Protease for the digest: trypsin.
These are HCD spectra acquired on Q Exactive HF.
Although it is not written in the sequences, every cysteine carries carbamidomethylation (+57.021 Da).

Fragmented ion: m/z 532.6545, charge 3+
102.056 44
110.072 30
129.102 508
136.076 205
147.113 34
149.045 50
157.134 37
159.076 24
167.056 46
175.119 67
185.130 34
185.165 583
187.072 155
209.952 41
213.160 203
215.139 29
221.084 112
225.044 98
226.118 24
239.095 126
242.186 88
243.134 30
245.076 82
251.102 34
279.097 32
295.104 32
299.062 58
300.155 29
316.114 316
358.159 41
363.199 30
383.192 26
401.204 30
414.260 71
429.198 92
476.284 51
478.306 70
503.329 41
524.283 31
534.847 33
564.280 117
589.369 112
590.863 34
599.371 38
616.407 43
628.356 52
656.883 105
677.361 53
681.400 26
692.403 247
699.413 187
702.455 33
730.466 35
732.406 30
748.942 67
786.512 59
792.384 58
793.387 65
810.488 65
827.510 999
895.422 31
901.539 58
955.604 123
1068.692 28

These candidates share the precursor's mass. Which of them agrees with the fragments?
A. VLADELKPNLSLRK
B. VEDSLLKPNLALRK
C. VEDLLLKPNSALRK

Option: A; peptide: VLADELKPNLSLRK.

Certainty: almost certain
Assigned peaks:
- y1, 147.113
- y4, 503.329
- y5, 616.407
- y6, 730.466
- y7, 827.510
- y7^2+, 414.260
- y8, 955.604
- y8^2+, 478.306
- y9, 1068.692
- y9^2+, 534.847
- y10^2+, 599.371
- y11^2+, 656.883
- y12^2+, 692.403
- y13^2+, 748.942
- b2, 213.160
- y1-H2O, 129.102
- y7-NH3, 810.488
- y10-NH3^2+, 590.863
- a2, 185.165
- int(LA-CO), 157.134
- int(AD-CO), 159.076
- int(LA), 185.130
- int(AD), 187.072
- int(EL-CO), 215.139
- int(LK), 242.186
- int(EL), 243.134
- int(DE), 245.076
- int(LAD), 300.155
- int(ADE), 316.114
- int(DEL), 358.159
- int(LADE), 429.198
- int(PNLSLR), 681.400
- imm E, 102.056